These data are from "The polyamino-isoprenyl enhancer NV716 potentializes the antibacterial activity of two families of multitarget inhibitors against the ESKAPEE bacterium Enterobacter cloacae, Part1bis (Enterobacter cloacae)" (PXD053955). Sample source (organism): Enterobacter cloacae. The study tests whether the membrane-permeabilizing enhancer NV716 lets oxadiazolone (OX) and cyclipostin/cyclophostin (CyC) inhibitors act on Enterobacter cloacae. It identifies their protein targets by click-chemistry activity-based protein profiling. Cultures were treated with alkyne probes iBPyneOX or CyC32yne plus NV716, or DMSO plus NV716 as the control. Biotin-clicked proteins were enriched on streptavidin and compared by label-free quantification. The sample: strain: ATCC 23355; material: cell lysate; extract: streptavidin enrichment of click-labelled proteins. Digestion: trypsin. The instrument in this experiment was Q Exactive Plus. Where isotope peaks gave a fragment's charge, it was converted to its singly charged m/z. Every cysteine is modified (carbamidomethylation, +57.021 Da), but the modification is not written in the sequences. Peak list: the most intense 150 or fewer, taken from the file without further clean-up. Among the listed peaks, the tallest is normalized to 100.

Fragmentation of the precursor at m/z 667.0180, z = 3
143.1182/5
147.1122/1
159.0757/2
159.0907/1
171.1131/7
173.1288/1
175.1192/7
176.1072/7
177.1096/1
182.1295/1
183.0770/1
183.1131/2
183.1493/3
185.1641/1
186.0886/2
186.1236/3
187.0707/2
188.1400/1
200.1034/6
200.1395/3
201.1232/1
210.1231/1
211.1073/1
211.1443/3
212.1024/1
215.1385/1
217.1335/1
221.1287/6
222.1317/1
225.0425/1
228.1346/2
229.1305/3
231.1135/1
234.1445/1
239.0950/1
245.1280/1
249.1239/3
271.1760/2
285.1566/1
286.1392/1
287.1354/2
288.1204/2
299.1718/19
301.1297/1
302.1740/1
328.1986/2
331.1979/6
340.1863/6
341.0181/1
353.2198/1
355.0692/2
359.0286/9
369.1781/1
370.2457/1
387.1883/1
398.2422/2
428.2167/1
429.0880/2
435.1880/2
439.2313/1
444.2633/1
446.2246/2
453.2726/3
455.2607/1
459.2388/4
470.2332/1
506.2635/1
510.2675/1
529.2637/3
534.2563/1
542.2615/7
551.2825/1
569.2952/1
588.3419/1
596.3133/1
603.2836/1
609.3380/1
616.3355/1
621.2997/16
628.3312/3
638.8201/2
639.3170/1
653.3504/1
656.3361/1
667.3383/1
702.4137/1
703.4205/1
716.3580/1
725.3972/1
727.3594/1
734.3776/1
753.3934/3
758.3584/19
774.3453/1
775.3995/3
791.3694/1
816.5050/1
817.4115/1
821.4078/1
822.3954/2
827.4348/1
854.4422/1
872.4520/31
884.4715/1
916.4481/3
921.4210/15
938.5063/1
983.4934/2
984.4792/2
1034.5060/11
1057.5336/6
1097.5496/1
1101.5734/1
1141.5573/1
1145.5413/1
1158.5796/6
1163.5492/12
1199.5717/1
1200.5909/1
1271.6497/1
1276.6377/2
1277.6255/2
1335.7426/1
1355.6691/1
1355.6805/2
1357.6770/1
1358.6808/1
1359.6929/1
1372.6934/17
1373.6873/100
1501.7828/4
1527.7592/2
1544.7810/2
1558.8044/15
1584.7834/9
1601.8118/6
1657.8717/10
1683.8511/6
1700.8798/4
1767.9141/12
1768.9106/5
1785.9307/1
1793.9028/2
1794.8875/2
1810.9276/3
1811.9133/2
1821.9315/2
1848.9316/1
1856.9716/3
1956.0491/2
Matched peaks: 175.1192 y1+, 621.2997 y5+, 758.3584 y6+, 921.4210 y7+, 1034.5060 y8+, 1163.5492 y9+, 1276.6377 y10+, 638.8201 y10++, 1373.6873 y11+, 1544.7810 y12+, 1601.8118 y13+, 1700.8798 y14+, 171.1131 b2+, 299.1718 b3+, 398.2422 b4+, 455.2607 b5+, 603.2836 y5-H2O+, 1145.5413 y9-H2O+, 1355.6805 y11-H2O+, 1527.7592 y12-NH3+, 1584.7834 y13-NH3+, 1683.8511 y14-NH3+, 1810.9276 y15-H2O+, 609.3380 b6-NH3+, 143.1182 a2+, 271.1760 a3+, 370.2457 a4+, 159.0757 int(AD-CO), 183.1493 int(PL-CO), 187.0707 int(AD), 200.1034 int(AQ), 200.1395 int(QV-CO), 211.1443 int(PL), 228.1346 int(QV), 229.1305 int(GK[Carbamyl]), 285.1566 int(QVG), 301.1297 int(YH), 328.1986 int(VGK[Carbamyl]), 340.1863 int(PLE), 453.2726 int(PLEL), 616.3355 int(PLELY), 753.3934 int(PLELYH), 639.3170 y10++ 13C
Proposed sequence: VAQVGK[Carbamyl]PLELYHYPADR, high
Modifications: carbamylation on K6
Formula: C91H139N25O26
Mass error: -0.1 ppm
Matched intensity: 53%
Bonds covered: 12 of 16
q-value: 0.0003
Stretches of unproven order: V1-A2, Y13-D16